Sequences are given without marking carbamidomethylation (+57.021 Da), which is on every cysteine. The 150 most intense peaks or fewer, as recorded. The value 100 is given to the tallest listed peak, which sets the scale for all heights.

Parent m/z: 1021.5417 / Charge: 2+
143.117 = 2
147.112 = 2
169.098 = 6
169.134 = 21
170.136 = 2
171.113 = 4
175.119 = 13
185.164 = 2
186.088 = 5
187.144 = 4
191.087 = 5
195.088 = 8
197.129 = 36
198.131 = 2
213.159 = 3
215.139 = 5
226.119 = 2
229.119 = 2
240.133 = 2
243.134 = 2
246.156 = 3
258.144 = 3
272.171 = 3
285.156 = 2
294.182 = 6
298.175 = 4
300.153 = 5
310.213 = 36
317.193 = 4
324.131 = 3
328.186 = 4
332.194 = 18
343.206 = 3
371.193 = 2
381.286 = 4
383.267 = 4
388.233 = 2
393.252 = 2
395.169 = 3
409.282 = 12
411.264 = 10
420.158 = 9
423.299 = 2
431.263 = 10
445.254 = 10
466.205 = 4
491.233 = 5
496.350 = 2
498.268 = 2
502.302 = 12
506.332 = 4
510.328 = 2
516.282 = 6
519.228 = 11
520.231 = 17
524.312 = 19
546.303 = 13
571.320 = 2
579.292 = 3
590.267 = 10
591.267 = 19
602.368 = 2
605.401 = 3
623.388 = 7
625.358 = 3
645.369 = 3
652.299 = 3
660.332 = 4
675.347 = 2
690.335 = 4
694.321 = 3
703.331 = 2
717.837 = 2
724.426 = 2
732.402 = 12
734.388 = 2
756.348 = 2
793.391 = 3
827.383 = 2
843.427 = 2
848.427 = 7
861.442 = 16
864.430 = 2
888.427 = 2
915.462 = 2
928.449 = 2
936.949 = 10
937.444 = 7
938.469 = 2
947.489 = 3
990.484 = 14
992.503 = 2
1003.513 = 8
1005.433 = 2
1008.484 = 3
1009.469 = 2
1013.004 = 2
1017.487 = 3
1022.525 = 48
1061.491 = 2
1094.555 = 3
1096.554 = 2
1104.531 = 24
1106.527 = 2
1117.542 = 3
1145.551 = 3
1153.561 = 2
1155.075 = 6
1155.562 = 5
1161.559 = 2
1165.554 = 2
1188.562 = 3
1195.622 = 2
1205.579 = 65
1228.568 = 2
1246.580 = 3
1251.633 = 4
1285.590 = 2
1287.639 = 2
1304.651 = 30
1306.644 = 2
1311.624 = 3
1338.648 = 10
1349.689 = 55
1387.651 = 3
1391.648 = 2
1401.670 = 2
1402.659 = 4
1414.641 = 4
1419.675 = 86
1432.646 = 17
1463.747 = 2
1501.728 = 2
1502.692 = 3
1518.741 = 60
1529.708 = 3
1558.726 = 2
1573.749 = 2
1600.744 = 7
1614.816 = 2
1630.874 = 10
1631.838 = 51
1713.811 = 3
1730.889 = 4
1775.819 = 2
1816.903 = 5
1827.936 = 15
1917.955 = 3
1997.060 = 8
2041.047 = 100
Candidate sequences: {"LTPVLVDVTNEESVTGAAAR": "99%"}
Calculated mass: 2041.0691 Da
Precursor mass error: -0.1 ppm
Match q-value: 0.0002
From protein: Diacetyl reductase [(S)-acetoin forming] (budC4, A0ABY3ZF63)
Location: 65-84
Neutral mass: 2041.069 Da
Order not shown by the fragments: L1-T2
Assigned peaks:
y1 175.119
internal VL-CO 185.164
a2 187.144
b2-H2O 197.129
b2-H2O iso1 198.131
internal VL 213.159
b2 215.139
internal VTG-H2O 240.133
y2 246.156
internal VTG 258.144
b3-H2O 294.182
internal TPV 298.175
internal PVL 310.213
y3 317.193
internal LVD 328.186
a4 383.267
y4 388.233
b4-H2O 393.252
internal PVLV 409.282
b4 411.264
y5 445.254
b5-H2O 506.332
internal PVLVD 524.312
y6 546.303
b6-H2O 605.401
y7 645.369
y8 732.402
y9-H2O 843.427
y9 861.442
y10 990.484
y11 1104.531
y12-NH3 1188.562
y12 1205.579
y13-NH3 1287.639
y13 1304.651
y14-H2O 1401.670
y14-NH3 1402.659
y14 1419.675
y15-NH3 1501.728
y15 1518.741
y16-NH3 1614.816
y16 1631.838
y17 1730.889
y18 1827.936

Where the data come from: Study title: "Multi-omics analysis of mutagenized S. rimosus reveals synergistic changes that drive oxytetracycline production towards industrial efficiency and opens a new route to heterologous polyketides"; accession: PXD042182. Organism(s): Streptomyces rimosus subsp. rimosus. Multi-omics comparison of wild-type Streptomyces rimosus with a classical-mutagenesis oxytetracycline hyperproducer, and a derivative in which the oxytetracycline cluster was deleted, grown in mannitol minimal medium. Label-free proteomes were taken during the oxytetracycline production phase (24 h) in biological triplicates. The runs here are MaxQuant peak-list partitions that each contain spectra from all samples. Recorded for this sample: material: cells. The peptides come from proteins digested with trypsin. The mass spectrometer used for acquisition was Q Exactive HF. The peak lists were processed by MaxQuant, which moves fragments of known charge to their 1+ m/z.